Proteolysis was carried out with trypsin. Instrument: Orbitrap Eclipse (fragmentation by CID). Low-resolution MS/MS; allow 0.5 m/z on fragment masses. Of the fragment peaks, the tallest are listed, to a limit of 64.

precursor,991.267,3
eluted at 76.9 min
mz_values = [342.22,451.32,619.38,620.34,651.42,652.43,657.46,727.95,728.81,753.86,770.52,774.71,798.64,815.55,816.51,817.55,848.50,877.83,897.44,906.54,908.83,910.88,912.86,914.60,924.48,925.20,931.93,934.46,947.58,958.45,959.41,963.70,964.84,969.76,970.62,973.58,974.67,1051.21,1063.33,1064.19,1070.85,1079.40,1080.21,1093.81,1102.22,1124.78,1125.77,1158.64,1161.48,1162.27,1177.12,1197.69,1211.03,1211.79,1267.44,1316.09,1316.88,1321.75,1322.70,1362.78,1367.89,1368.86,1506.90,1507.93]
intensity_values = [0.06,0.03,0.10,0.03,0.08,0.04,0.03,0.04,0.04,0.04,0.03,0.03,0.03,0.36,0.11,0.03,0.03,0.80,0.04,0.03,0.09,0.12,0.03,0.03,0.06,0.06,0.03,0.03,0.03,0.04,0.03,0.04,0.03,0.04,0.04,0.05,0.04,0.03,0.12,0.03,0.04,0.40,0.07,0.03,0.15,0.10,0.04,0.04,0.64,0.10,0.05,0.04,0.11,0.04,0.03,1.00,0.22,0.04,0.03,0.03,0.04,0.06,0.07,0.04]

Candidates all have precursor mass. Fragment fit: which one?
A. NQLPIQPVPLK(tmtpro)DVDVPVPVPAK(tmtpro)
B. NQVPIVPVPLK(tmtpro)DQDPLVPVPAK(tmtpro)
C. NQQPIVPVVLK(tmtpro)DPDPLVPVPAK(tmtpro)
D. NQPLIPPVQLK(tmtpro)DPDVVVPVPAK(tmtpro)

B; NQVPIVPVPLK(tmtpro)DQDPLVPVPAK(tmtpro).

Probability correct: 0.99
Peak annotations:
b3 342.22
y1 451.32
y3 619.38
y3 isotope 620.34
b6 651.42
b6 isotope 652.43
y5 815.55
y5 isotope 816.51
y19^3+ 877.83
y20^3+ 910.88
y6 914.60
b14^2+ 924.48
y14^2+ 1063.33
b17^2+ 1079.40
y8 1124.78
y8 isotope 1125.77
y16^2+ 1161.48
y17^2+ 1211.03
y18^2+ 1267.44
y19^2+ 1316.09
y10 1367.89